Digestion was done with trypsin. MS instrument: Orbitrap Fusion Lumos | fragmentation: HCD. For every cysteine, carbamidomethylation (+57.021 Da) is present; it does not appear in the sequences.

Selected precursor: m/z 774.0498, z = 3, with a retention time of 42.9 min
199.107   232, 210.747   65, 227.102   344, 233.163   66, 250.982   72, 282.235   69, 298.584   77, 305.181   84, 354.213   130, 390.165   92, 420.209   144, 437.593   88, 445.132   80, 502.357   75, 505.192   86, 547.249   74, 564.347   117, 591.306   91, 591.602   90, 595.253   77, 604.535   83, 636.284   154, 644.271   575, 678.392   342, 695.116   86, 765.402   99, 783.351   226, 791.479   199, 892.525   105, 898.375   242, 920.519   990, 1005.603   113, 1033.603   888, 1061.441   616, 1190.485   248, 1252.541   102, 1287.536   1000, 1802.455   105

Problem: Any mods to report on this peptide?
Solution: No reportable modification.

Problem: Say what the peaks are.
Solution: [(305.181, "y3"), (420.209, "y4"), (636.284, "y6"), (783.351, "y7"), (898.375, "y8"), (1061.441, "y9"), (1190.485, "y10"), (1287.536, "y11"), (644.271, "y11²⁺"), (354.213, "b4"), (564.347, "b6"), (678.392, "b7"), (791.479, "b8"), (920.519, "b9"), (1033.603, "b10"), (892.525, "a9"), (1005.603, "a10"), (199.107, "int(PE-CO)"), (227.102, "int(PE)"), (390.165, "int(PEY)"), (505.192, "int(PEYD)")]

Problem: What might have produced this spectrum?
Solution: {"KGPAPLNLEIPEYDFSEDGTK": "confident"}

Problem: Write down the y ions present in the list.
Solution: y3, y4, y6, y7, y8, y9, y10 and y11.

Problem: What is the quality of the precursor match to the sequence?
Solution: The m/z should be 774.0496 in theory, so the error is +0.2 ppm.